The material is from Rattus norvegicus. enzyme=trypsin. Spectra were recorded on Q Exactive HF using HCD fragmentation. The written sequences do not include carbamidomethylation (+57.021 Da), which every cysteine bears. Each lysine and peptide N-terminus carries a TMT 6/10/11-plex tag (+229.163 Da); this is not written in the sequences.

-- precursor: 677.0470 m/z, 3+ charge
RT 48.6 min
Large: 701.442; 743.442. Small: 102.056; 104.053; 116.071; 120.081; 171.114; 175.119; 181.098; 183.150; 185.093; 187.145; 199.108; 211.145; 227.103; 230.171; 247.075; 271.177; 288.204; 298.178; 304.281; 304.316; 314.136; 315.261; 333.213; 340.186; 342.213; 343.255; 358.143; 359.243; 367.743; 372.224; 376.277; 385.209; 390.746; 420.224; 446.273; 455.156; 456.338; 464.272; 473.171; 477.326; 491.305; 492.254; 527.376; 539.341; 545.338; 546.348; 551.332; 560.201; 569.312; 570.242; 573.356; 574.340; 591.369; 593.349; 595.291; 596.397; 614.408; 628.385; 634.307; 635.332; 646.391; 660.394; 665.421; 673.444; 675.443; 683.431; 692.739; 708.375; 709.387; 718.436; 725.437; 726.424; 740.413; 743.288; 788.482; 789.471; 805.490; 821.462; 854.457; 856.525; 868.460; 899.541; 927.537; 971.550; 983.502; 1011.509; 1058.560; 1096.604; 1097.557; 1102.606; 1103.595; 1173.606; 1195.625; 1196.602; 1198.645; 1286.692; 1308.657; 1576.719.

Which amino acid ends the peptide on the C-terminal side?
Arginine (R)

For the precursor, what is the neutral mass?
It is 2028.119 Da, since (m/z − 1.00728) × 3 gives that value.

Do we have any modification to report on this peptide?
Negative.

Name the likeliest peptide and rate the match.
IIASSPEMDLPTVSALR
ID confidence: almost certain
Runners-up: none found

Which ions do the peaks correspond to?
102.056  imm E
104.053  imm M
171.114  PT-CO internal
175.119  y1
181.098  PT-H2O internal
183.150  LP-CO internal
185.093  SP internal
199.108  PT internal
211.145  LP internal
227.103  PE internal
230.171  cleaved tag
247.075  MD internal
271.177  y2-NH3
288.204  y2
298.178  PTV internal
314.136  SPE internal
315.261  a1
342.213  y3-NH3
343.255  b1
358.143  PEM internal
359.243  y3
372.224  y7²⁺
385.209  PTVS internal
446.273  y4
456.338  b2
473.171  PEMD internal
527.376  b3
545.338  y5
596.397  b4-H2O
614.408  b4
628.385  y6-H2O
646.391  y6
673.444  a5
683.431  b5-H2O
701.442  b5
725.437  y7-H2O
726.424  y7-NH3
743.442  y7
856.525  y8
899.541  a7
927.537  b7
971.550  y9
1102.606  y10
1173.606  b9
1286.692  b10

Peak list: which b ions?
b1, b2, b3, b4, b5, b7, b9 and b10.